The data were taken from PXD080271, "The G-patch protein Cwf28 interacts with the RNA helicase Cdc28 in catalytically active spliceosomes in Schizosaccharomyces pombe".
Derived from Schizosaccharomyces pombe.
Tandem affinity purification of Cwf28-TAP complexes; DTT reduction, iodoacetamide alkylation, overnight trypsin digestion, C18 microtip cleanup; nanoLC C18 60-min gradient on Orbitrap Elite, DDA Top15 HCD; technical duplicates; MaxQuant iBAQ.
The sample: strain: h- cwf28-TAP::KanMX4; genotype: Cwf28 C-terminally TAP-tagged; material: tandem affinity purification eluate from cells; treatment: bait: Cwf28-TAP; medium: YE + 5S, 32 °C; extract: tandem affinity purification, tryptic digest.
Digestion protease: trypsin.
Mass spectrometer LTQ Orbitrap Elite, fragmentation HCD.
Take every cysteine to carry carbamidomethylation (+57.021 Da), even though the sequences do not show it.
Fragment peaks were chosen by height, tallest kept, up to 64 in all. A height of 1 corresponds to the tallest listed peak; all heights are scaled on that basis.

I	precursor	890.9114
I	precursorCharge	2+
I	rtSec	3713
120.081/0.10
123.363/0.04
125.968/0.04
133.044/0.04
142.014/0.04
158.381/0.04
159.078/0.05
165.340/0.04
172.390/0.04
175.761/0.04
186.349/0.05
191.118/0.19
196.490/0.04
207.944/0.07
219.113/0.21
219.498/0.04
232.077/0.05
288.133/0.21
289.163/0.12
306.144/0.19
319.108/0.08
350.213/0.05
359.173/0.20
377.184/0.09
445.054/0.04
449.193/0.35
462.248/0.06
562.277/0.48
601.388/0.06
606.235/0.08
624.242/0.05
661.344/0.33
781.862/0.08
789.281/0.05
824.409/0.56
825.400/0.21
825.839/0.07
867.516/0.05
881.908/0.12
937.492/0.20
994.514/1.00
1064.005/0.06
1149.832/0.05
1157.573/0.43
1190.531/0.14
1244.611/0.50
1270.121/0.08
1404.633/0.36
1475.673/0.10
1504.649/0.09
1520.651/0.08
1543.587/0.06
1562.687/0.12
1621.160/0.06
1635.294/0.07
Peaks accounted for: 120.08 is immonium F | 133.04 is immonium C(cam) | 159.08 is internal-SA | 191.12 is a(2) | 219.11 is b(2) | 232.08 is internal-AC | 288.13 is b(3)-H2O | 289.16 is y(2) | 306.14 is b(3) | 319.11 is internal-SAC | 359.17 is b(4)-H2O | 377.18 is b(4) | 449.19 is y(3) | 562.28 is y(4) | 606.24 is b(6)-H2O | 624.24 is b(6) | 661.34 is y(5) | 781.86 is y(13)²⁺ | 824.41 is y(6) | 881.91 is precursor-H2O²⁺ | 937.49 is y(7) | 994.51 is y(8) | 1157.57 is y(9) | 1244.61 is y(10) | 1404.63 is y(11) | 1475.67 is y(12)
Peptide call: AFSACSYGLYVLCNR, probability 0.99
Mods: only the fixed ones; Theoretical neutral mass: 1779.8073 Da; Intensity explained: 77%; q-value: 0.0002; Protein: Pre-mRNA-splicing factor cwf11 (cwf11, O94508); Location: 1203-1217; Stretches of unproven order: A1-F2, N14-R15